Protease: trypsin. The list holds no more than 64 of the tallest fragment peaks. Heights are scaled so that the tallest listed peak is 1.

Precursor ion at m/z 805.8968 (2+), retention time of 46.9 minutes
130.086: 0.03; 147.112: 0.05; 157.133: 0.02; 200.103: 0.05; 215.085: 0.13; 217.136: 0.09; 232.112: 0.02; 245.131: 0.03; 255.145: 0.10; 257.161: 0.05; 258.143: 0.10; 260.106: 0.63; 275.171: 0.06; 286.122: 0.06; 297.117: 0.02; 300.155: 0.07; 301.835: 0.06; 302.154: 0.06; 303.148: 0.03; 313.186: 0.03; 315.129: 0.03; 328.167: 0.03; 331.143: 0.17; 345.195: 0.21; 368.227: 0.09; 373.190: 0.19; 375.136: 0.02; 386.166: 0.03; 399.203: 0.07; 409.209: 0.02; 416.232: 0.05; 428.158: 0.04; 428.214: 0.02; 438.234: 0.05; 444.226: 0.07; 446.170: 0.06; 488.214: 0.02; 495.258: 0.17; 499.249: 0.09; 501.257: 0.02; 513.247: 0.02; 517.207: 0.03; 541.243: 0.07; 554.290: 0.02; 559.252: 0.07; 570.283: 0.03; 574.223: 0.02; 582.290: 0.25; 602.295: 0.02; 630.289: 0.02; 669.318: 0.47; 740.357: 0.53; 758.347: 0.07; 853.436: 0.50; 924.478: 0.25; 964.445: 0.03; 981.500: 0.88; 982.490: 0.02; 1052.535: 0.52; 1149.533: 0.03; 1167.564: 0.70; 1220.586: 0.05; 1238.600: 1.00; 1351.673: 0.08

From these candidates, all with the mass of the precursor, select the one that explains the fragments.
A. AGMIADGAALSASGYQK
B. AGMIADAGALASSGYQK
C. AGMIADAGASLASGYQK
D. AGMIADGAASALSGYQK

B = AGMIADAGALASSGYQK. b and y ions matched: 17 for A, 20 for B, 18 for C and 16 for D.

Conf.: 0.99
Peak annotations: 130.086 y1-NH3+ | 147.112 y1+ | 200.103 int AGA | 217.136 int MI-CO | 232.112 a3+ | 245.131 int MI | 257.161 y2-H2O+ | 258.143 y2-NH3+ | 260.106 b3+ | 275.171 y2+ | 300.155 int IAD | 302.154 int GMI | 313.186 int AGAL | 315.129 int ADAG | 345.195 a4+ | 373.190 b4+ | 416.232 a5+ | 438.234 y3+ | 444.226 b5+ | 495.258 y4+ | 541.243 b6-H2O+ | 559.252 b6+ | 582.290 y5+ | 602.295 a7+ | 630.289 b7+ | 669.318 y6+ | 740.357 y7+ | 758.347 b9+ | 853.436 y8+ | 924.478 y9+ | 981.500 y10+ | 1052.535 y11+ | 1167.564 y12+ | 1220.586 y13-H2O+ | 1238.600 y13+ | 1351.673 y14+